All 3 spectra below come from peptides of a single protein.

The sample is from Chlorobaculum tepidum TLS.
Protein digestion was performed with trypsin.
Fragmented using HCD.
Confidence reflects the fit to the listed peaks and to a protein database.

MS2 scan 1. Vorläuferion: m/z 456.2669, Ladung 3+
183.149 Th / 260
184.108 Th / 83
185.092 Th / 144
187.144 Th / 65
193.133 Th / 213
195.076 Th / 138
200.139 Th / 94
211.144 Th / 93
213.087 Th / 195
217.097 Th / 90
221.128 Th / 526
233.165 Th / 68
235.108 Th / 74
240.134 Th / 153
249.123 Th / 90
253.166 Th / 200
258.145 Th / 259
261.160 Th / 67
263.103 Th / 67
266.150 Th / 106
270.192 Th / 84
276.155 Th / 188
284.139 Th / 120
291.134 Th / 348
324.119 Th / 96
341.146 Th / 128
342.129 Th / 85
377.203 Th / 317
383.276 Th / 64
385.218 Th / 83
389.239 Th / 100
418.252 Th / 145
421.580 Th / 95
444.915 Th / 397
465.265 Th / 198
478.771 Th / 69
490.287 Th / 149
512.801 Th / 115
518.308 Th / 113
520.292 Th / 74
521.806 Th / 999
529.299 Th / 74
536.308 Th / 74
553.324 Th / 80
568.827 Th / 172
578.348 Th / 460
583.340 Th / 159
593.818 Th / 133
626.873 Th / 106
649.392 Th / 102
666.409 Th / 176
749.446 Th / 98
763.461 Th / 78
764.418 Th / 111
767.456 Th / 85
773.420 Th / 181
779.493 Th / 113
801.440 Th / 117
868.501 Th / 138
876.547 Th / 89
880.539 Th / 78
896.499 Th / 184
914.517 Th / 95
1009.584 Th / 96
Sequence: NPLLRPWLTEK (confidence 99%)
Ion assignments: y2 = 276.155 | y3 = 377.203 | y4 = 490.287 | y6 = 773.420 | y7++ = 465.265 | y8++ = 521.806 | y9++ = 578.348 | y10++ = 626.873 | y10+++ = 418.252 | y2-H2O = 258.145 | y8-H2O++ = 512.801 | b2-NH3 = 195.076 | a2 = 184.108 | int(LLR) = 383.276 | int(LRPW) = 553.324 | int(PLLRPW) = 763.461

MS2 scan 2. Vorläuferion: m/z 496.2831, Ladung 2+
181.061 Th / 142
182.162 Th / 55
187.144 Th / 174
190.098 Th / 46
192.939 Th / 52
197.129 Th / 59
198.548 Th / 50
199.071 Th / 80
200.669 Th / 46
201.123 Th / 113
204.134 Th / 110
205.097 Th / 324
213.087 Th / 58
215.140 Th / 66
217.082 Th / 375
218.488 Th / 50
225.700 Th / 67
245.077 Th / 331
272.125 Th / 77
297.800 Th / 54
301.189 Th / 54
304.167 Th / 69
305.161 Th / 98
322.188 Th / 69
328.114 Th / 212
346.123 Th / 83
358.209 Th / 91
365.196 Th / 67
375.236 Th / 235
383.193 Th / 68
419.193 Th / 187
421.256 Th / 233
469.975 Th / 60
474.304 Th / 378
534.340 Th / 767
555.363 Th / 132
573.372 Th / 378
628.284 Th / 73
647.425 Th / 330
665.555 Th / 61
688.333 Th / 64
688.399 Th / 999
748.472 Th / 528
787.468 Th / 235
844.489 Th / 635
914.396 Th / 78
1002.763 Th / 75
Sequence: FGVDVVSIR (confidence 99%)
Ion assignments: y3 = 375.236 | y4 = 474.304 | y5 = 573.372 | y6 = 688.399 | y7 = 787.468 | y8 = 844.489 | b2 = 205.097 | b3 = 304.167 | b4 = 419.193 | y3-NH3 = 358.209 | y5-H2O = 555.363 | int(SI) = 201.123 | int(GVD) = 272.125
Apparently also in the isolation window: DETIIVFR (2+, m/z 496.77): b2 = 245.077 | y2 = 322.188 | b3 = 346.123 | y3 = 421.256 | y4 = 534.340 | y5 = 647.425 | y6 = 748.472

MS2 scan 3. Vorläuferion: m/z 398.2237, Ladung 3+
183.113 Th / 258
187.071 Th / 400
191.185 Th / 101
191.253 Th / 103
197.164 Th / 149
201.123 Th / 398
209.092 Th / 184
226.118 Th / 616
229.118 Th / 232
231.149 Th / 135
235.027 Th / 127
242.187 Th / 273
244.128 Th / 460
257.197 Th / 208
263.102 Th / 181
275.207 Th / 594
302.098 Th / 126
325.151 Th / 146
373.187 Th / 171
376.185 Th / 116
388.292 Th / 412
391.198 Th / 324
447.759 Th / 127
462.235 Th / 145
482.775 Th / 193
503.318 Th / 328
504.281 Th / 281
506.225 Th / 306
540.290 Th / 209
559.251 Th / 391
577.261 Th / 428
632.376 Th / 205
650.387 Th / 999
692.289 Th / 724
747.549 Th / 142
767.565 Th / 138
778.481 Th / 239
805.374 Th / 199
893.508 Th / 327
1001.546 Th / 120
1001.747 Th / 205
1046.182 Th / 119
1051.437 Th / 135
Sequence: IDADKFDIKK (confidence 99%)
Ion assignments: y2 = 275.207 | y3 = 388.292 | y4 = 503.318 | y5 = 650.387 | y6 = 778.481 | y7 = 893.508 | y8++ = 482.775 | y9++ = 540.290 | b2 = 229.118 | b7 = 805.374 | y2-H2O = 257.197 | y5-H2O = 632.376 | a2 = 201.123 | int(DAD) = 302.098 | int(FDI) = 376.185 | int(DKF) = 391.198 | int(ADKF) = 462.235 | int(KFDI) = 504.281 | int(DKFD) = 506.225

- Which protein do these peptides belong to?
  Large ribosomal subunit protein uL23 (rplW, Q8KAH4).

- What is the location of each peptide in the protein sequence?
  NPLLRPWLTEK (3-13), IDADKFDIKK (30-39), FGVDVVSIR (45-53).

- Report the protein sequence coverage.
  covered=30; length=103 residues; coverage=29%